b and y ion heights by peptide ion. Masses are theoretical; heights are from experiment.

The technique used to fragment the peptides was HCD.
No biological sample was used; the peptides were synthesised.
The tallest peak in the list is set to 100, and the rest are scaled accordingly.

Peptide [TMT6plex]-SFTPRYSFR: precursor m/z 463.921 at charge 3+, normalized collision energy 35
175.12 : 100 "y1+"
286.64 : 3 "y4++"
317.20 : 51 "b1+"
322.19 : 13 "y2+"
364.70 : 2 "y5++"
409.22 : 44 "y3+"
409.74 : 42 "b5++"
413.22 : 34 "y6++"
491.27 : 8 "b6++"
534.79 : 54 "b7++"
537.28 : 8 "y8++"
565.32 : 71 "b3+"
572.28 : 78 "y4+"
608.32 : 43 "b8++"
825.44 : 1 "y6+"
1068.57 : 1 "b7+"

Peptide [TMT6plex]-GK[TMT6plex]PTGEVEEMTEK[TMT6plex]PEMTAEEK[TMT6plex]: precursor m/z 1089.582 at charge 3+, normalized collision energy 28
376.28 : 13 "y1+"
505.32 : 11 "y2+"
634.36 : 4 "y3+"
644.45 : 24 "b2+"
693.39 : 5 "b9++"
705.40 : 6 "y4+"
758.91 : 4 "b10++"
760.92 : 32 "y9++"
806.45 : 4 "y5+"
809.43 : 4 "b11++"
873.95 : 4 "b12++"
875.97 : 8 "y11++"
937.49 : 6 "y6+"
941.49 : 16 "y12++"
1006.01 : 10 "y13++"
1028.61 : 5 "b6+"
1052.58 : 100 "b13++"
1070.53 : 3 "y14++"
1120.07 : 9 "y15++"
1163.58 : 49 "y8+"
1165.63 : 14 "b15++"
1231.15 : 6 "b16++"
1256.73 : 4 "b8+"
1281.67 : 4 "b17++"
1312.15 : 19 "y19++"
1381.71 : 6 "b19++"
1746.90 : 5 "b12+"

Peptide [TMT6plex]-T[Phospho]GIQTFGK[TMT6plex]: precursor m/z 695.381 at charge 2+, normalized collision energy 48
376.28 : 62 "y1+"
411.18 : 12 "b1+"
433.30 : 100 "y2+"
468.21 : 7 "b2+"
580.37 : 52 "y3+"
581.29 : 2 "b3+"
681.41 : 33 "y4+"
709.35 : 2 "b4+"
809.47 : 9 "y5+"
979.58 : 3 "y7+"

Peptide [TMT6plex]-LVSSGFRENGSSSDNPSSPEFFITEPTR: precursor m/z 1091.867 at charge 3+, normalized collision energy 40
175.12 : 50 "y1+"
343.25 : 55 "b1+"
373.22 : 71 "y3+"
442.32 : 32 "b2+"
502.26 : 8 "y4+"
529.35 : 14 "b3+"
603.31 : 25 "y5+"
616.39 : 11 "b4+"
673.41 : 10 "b5+"
682.36 : 13 "b11++"
716.39 : 17 "y6+"
769.39 : 7 "b13++"
820.48 : 17 "b6+"
826.91 : 100 "b14++"
863.46 : 20 "y7+"
883.93 : 46 "b15++"
932.46 : 13 "b16++"
975.97 : 14 "b17++"
1010.53 : 43 "y8+"
1019.49 : 8 "b18++"
1132.54 : 14 "b20++"
1139.57 : 11 "y9+"
1236.63 : 59 "y10+"
1279.60 : 9 "b22++"
1323.66 : 17 "y11+"
1410.69 : 11 "y12+"
1507.74 : 19 "y13+"
1621.79 : 19 "y14+"
1652.81 : 8 "b14+"

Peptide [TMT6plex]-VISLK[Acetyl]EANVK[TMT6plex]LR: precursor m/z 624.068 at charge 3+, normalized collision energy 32
175.12 : 41 "y1+"
288.20 : 4 "y2+"
329.24 : 48 "b1+"
406.78 : 24 "b5++"
429.79 : 5 "y5++"
442.32 : 19 "b2+"
465.31 : 100 "y6++"
471.30 : 11 "b6++"
506.82 : 7 "b7++"
529.35 : 15 "b3+"
613.37 : 17 "b9++"
614.88 : 15 "y8++"
642.44 : 21 "b4+"
671.42 : 16 "y9++"
714.94 : 35 "y10++"
771.48 : 89 "y11++"
792.00 : 24 "b10++"
812.54 : 20 "b5+"
848.54 : 39 "b11++"
929.61 : 11 "y6+"
941.59 : 35 "b6+"
1058.65 : 9 "y7+"

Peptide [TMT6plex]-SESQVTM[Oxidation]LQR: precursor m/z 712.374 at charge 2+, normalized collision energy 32
175.12 : 100 "y1+"
303.18 : 11 "y2+"
317.20 : 32 "b1+"
382.21 : 11 "y6++"
416.26 : 13 "y3+"
446.24 : 69 "b2+"
533.28 : 19 "b3+"
661.34 : 69 "b4+"
664.34 : 17 "y5+"
760.40 : 82 "b5+"
763.41 : 8 "y6+"
861.45 : 62 "b6+"
891.47 : 7 "y7+"
978.50 : 33 "y8+"
1008.49 : 32 "b7+"
1107.55 : 12 "y9+"
1121.57 : 21 "b8+"
1249.63 : 24 "b9+"

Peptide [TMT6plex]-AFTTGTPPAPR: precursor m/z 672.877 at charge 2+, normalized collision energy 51
175.12 : 47 "y1+"
272.17 : 34 "y2+"
301.21 : 100 "b1+"
343.21 : 4 "y3+"
440.26 : 14 "y4+"
448.28 : 58 "b2+"
537.31 : 36 "y5+"
549.32 : 39 "b3+"
638.36 : 3 "y6+"
650.37 : 26 "b4+"
695.38 : 4 "y7+"
707.39 : 45 "b5+"
796.43 : 3 "y8+"
808.44 : 11 "b6+"
897.48 : 1 "y9+"
1044.55 : 1 "y10+"

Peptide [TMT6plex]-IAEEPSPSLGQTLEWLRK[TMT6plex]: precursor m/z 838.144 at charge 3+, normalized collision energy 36
323.23 : 1 "y3++"
343.25 : 70 "b1+"
376.28 : 45 "y1+"
414.29 : 34 "b2+"
416.27 : 24 "y4++"
480.80 : 1 "y5++"
532.38 : 4 "y2+"
537.34 : 6 "y6++"
543.33 : 59 "b3+"
587.86 : 5 "y7++"
651.89 : 2 "y8++"
672.38 : 100 "b4+"
680.40 : 11 "y9++"
736.94 : 8 "y10++"
769.43 : 9 "b5+"
828.99 : 46 "y12++"
831.54 : 12 "y4+"
856.46 : 48 "b6+"
872.50 : 11 "y13++"
921.03 : 76 "y14++"
960.58 : 11 "y5+"
985.55 : 18 "y15++"
1040.55 : 18 "b8+"
1050.07 : 11 "y16++"
1069.08 : 6 "b17++"
1073.67 : 10 "y6+"
1085.59 : 29 "y17++"
1153.63 : 10 "b9+"
1174.71 : 14 "y7+"
1210.65 : 8 "b10+"
1302.77 : 5 "y8+"
1338.71 : 4 "b11+"
1359.79 : 25 "y9+"
1472.88 : 5 "y10+"
1559.91 : 5 "y11+"
1656.96 : 10 "y12+"
1681.88 : 2 "b14+"

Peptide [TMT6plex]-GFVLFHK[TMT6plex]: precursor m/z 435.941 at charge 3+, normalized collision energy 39
257.17 : 53 "y2++"
287.19 : 15 "b1+"
330.71 : 5 "y3++"
376.28 : 93 "y1+"
434.26 : 86 "b2+"
513.33 : 48 "y2+"
533.33 : 100 "b3+"
646.41 : 40 "b4+"
660.40 : 13 "y3+"
773.49 : 2 "y4+"
793.48 : 5 "b5+"

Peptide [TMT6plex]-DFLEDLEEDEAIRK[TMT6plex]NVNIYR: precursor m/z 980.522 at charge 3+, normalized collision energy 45
175.12 : 61 "y1+"
338.18 : 9 "y2+"
345.20 : 100 "b1+"
451.27 : 3 "y3+"
492.27 : 28 "b2+"
565.31 : 4 "y4+"
605.35 : 11 "b3+"
664.38 : 3 "y5+"
734.39 : 7 "b4+"
738.45 : 2 "y10++"
778.42 : 4 "y6+"
802.98 : 3 "y11++"
849.42 : 21 "b5+"
962.50 : 3 "b6+"
1091.55 : 2 "b7+"
1135.68 : 2 "y7+"
1335.62 : 2 "b9+"

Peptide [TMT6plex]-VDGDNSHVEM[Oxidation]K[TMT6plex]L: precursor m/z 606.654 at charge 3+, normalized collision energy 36
329.24 : 8 "b1+"
444.27 : 20 "b2+"
477.73 : 100 "b7++"
489.36 : 24 "y2+"
501.29 : 12 "b3+"
527.26 : 27 "b8++"
544.80 : 2 "y7++"
591.78 : 24 "b9++"
601.82 : 3 "y8++"
616.31 : 39 "b4+"
636.40 : 11 "y3+"
665.30 : 3 "b10++"
687.85 : 1 "y10++"
730.36 : 30 "b5+"
745.36 : 1 "y11++"
765.44 : 28 "y4+"
817.39 : 87 "b6+"
864.51 : 13 "y5+"
954.45 : 7 "b7+"
1053.52 : 2 "b8+"
1182.56 : 1 "b9+"

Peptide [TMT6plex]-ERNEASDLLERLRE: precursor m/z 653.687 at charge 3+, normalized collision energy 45
148.06 : 6 "y1+"
258.16 : 8 "b2++"
287.18 : 16 "y4++"
304.16 : 10 "y2+"
315.18 : 9 "b3++"
359.21 : 13 "b1+"
379.70 : 19 "b4++"
408.24 : 6 "y6++"
417.25 : 13 "y3+"
458.74 : 8 "b6++"
464.78 : 37 "y7++"
515.31 : 10 "b2+"
516.25 : 100 "b7++"
572.79 : 21 "b8++"
601.33 : 6 "y10++"
629.34 : 13 "b9++"
693.86 : 10 "b10++"
758.40 : 8 "b4+"
829.44 : 9 "b5+"
928.56 : 4 "y7+"
1031.50 : 19 "b7+"

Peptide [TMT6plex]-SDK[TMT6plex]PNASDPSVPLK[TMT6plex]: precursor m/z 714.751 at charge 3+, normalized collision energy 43
293.71 : 5 "y3++"
317.20 : 6 "b1+"
376.28 : 64 "y1+"
395.25 : 8 "b3++"
432.23 : 46 "b2+"
443.77 : 2 "b4++"
489.36 : 20 "y2+"
500.80 : 20 "b5++"
536.31 : 7 "b6++"
579.83 : 9 "b7++"
586.41 : 100 "y3+"
637.34 : 60 "b8++"
685.48 : 6 "y4+"
685.87 : 4 "b9++"
729.39 : 6 "b10++"
772.51 : 4 "y5+"
789.49 : 5 "b3+"
869.57 : 14 "y6+"
1000.58 : 2 "b5+"
1071.62 : 2 "b6+"
1158.65 : 1 "b7+"
1273.68 : 7 "b8+"